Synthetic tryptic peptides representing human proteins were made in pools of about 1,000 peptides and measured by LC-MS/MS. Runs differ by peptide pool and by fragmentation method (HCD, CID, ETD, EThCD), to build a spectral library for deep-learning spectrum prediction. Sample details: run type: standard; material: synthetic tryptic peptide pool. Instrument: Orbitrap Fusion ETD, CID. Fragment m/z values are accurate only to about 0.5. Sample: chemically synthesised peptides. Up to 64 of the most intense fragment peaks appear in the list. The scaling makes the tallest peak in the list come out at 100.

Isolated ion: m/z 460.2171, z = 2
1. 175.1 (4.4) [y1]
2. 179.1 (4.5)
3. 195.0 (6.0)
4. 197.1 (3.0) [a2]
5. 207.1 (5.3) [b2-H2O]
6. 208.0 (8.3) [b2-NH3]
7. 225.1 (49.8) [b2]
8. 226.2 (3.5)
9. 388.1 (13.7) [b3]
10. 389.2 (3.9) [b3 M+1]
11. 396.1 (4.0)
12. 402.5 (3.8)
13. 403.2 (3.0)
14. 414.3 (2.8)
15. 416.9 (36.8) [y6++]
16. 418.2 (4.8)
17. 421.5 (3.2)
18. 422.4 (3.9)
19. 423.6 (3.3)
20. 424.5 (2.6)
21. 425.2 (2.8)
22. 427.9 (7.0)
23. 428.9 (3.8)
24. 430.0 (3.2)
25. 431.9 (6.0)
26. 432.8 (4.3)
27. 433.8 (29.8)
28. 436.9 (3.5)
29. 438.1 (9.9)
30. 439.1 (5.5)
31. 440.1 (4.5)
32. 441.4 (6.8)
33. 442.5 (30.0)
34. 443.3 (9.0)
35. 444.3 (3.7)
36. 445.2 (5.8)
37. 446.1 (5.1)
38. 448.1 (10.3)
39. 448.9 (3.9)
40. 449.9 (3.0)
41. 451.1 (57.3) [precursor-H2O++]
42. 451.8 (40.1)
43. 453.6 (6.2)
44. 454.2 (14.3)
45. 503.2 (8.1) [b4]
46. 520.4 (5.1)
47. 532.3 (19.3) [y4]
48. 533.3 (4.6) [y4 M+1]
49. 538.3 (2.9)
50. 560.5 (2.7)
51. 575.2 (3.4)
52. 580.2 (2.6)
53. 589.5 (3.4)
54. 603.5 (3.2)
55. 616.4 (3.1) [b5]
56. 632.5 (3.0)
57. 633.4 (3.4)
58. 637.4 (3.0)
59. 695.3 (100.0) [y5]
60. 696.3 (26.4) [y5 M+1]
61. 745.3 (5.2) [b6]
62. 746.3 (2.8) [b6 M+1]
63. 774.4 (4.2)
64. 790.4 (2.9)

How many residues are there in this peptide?
Number of residues: 7.

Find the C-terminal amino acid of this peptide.
Arginine, written R.

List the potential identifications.
SHYDLER
Confidence in the match: 0.99

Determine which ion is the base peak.
m/z 695.3 is due to y5, that is, the last 5 residues (YDLER), charge 1+.